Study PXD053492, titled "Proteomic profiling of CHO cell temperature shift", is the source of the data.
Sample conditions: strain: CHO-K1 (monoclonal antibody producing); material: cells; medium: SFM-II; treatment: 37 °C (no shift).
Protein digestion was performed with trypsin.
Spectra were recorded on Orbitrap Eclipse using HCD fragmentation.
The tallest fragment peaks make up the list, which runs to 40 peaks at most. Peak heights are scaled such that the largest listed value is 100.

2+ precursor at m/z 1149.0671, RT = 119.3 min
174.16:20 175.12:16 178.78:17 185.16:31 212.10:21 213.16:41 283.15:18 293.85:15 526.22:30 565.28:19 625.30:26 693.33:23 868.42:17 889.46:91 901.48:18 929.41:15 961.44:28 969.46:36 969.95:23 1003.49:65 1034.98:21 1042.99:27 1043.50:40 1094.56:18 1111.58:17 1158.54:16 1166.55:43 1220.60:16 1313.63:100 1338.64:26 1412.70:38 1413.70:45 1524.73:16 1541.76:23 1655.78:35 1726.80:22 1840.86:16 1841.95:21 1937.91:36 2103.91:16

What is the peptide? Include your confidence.
IVFPNANEVFYNPVQEFNR
Probability: 99%

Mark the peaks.
1313.63 y10 | 889.46 y7 | 1003.49 y8 | 1413.70 y11 isotope | 1166.55 y9 | 213.16 b2 | 1412.70 y11 | 1937.91 y16 | 969.46 y16++ | 1655.78 y13 | 185.16 a2 | 526.22 internal-PNANE | 1042.99 y17++ | 625.30 internal-PNANEV | 693.33 y5 | 1541.76 y12 | 1726.80 y14 | 212.10 internal-PN | 565.28 y4 | 868.42 b8-NH3 | 175.12 y1 | 1840.86 y15 | 1524.73 y12-NH3

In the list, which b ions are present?
b2.